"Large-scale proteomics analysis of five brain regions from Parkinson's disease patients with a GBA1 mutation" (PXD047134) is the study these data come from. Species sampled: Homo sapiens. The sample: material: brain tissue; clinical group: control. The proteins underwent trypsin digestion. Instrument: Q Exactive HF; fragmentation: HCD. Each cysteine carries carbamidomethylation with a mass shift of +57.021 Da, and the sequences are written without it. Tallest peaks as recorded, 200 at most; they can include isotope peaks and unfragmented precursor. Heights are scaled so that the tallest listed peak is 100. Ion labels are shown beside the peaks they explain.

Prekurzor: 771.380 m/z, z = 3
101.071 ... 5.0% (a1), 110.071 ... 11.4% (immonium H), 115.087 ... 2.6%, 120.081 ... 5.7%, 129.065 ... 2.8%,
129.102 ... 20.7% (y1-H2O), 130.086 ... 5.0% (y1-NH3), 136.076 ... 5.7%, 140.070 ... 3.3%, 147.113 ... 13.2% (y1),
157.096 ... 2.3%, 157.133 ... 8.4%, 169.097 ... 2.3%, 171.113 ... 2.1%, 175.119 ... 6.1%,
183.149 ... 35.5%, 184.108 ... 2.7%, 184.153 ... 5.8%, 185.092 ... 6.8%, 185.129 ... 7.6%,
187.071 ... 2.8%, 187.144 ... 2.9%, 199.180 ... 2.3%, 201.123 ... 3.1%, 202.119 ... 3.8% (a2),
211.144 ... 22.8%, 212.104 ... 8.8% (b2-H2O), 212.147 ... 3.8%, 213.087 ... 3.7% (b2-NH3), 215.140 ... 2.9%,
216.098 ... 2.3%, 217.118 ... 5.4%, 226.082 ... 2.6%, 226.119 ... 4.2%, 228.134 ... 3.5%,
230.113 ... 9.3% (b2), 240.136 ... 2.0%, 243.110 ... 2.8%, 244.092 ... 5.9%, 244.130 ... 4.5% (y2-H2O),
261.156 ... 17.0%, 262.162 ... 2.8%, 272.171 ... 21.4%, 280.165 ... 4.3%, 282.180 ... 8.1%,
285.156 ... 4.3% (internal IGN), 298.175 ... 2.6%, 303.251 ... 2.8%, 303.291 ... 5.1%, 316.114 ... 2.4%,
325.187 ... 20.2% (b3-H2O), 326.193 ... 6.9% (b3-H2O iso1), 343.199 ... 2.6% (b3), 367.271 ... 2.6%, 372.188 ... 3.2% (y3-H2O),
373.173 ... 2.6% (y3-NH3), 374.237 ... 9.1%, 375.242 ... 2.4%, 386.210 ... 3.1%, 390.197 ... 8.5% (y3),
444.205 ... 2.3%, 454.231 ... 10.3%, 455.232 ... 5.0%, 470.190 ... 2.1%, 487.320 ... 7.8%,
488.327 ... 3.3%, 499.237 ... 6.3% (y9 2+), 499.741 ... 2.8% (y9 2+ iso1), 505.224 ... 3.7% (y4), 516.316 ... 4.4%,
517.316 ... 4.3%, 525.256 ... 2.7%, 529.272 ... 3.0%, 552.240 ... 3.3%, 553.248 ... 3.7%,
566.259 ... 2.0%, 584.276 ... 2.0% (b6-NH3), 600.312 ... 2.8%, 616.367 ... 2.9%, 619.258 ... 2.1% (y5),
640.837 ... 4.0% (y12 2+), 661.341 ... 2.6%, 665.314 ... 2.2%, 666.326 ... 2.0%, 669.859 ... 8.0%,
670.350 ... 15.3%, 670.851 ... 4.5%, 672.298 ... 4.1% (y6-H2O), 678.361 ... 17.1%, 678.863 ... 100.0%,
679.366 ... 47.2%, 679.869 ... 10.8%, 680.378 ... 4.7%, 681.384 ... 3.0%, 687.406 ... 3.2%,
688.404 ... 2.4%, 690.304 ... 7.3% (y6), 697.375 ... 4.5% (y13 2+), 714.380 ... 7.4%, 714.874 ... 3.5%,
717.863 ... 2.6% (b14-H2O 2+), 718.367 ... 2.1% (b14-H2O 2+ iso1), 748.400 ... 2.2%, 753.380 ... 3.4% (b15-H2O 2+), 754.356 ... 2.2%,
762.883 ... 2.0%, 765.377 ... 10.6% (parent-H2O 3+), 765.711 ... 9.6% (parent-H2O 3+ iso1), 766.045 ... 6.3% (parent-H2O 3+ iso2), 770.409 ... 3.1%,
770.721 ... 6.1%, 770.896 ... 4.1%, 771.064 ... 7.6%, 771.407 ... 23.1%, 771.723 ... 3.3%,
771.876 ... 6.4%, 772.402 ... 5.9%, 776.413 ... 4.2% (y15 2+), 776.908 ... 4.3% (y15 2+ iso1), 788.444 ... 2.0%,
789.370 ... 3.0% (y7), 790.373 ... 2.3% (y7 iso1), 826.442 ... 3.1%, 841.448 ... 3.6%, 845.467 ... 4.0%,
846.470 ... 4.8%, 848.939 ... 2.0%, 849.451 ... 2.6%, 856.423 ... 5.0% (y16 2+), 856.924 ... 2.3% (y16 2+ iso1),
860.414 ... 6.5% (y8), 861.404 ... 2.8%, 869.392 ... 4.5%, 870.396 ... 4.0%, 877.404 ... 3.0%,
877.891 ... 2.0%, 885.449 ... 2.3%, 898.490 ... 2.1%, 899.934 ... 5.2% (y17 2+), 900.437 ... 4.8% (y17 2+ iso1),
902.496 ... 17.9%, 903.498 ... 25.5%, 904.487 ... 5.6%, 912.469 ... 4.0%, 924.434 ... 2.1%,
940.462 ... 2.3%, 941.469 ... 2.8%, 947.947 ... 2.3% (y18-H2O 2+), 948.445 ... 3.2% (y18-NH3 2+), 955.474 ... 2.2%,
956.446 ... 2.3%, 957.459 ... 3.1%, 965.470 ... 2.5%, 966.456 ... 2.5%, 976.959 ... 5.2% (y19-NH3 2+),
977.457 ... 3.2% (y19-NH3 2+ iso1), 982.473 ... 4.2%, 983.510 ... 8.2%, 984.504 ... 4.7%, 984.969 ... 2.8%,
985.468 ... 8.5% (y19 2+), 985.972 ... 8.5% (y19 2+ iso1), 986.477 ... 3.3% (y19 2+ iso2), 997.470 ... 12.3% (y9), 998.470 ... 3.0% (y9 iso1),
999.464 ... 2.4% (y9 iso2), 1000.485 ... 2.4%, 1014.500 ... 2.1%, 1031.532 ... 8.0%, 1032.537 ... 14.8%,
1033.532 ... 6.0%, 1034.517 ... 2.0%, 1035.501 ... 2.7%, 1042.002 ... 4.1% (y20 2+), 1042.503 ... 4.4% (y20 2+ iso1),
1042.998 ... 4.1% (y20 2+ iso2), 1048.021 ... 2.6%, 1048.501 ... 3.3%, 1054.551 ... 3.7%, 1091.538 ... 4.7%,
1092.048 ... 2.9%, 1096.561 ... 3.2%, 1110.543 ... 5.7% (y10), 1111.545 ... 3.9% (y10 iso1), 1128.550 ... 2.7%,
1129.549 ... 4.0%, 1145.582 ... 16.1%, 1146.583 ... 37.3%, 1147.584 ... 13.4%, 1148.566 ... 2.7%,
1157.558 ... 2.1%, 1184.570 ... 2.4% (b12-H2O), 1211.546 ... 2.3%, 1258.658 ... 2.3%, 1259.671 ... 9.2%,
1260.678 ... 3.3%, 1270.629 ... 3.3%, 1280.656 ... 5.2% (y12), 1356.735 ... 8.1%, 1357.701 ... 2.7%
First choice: QTIGNSCGTIGLIHAVANN[+0.9840]QDK
Certainty: probable, 95%
Modifications: deamidation on N19; Bond coverage: 16 of 21; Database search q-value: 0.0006; Protein: Ubiquitin carboxyl-terminal hydrolase isozyme L1 (UCHL1, P09936)